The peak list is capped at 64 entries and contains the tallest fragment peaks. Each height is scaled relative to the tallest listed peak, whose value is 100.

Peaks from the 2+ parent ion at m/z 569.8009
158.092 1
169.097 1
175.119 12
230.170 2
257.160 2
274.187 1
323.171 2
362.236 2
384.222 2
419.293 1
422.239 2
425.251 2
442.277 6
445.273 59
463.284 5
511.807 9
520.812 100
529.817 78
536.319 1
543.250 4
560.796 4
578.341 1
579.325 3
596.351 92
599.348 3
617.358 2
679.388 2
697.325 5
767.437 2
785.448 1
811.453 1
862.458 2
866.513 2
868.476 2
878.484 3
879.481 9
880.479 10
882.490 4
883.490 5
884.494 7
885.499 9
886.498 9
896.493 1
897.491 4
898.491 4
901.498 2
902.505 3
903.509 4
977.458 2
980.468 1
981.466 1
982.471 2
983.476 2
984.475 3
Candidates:
1. [TMTpro]-GT[Phospho]PGPAVR (99%)
Mods: a TMTpro tag on the N-terminus and phosphorylation on T2 | Formula: C40[13C]7H81N12[15N]2O16P | Error: +0.4 ppm | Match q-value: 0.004 | Species: Homo sapiens | Observed mass: 1137.587 Da
Fragment annotation:
y_1-NH3	158.092
internal PA	169.097
y_1	175.119
y_2-NH3	257.160
y_2	274.187
internal PGPA	323.171
b_1	362.236
internal PGPAV	422.239
y_4-NH3	425.251
y_4	442.277
b_2-H3PO4	445.273
p-H3PO4++	520.812
b_2	543.250
p-H2O++	560.796
y_6-NH3	579.325
y_6	596.351
b_4-H3PO4	599.348
y_7-H3PO4	679.388
b_4	697.325
b_6-H3PO4	767.437
b_7-H3PO4	866.513

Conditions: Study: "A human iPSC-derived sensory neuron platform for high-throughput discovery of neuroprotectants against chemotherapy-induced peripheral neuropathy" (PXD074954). The sample analysed here came from Homo sapiens. Recorded for this sample: run type: fraction series; extract: Fe-NTA phosphopeptide enrichment; fraction: 9. The enzyme used for digestion was trypsin. The spectra come from Orbitrap Ascend, and fragmentation was by HCD.